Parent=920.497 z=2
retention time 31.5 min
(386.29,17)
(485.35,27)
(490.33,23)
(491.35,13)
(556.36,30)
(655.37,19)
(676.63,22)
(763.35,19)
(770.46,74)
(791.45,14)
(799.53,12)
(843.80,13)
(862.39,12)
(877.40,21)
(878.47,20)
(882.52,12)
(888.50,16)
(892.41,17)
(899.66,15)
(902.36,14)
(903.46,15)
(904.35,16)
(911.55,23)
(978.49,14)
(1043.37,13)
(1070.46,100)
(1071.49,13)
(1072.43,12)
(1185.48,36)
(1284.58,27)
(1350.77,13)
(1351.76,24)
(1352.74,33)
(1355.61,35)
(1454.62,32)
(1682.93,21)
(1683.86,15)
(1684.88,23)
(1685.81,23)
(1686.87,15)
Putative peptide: [TMT6plex]-GVVAVDSTAN[Ammonia-loss]GGPALGSR
Match confidence: very weak, 30%
Peak identities: 882.52: y10 | 1070.46: y12 +ST | 1185.48: y13 +D | 1284.58: y14 +V | 1355.61: y15 +A | 1454.62: y16 +V | 386.29: b2 +[TMT6plex]-GV | 485.35: b3 +V | 556.36: b4 +A | 655.37: b5 +V | 770.46: b6 +D | 911.55: prec-H2O 2+ | 1071.49: y12 M+1

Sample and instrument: Sample from Mus musculus. The peptides come from proteins digested with trypsin. Measured on LTQ Orbitrap Velos (CID). Fragment masses are of low resolution, good to about 0.5 m/z.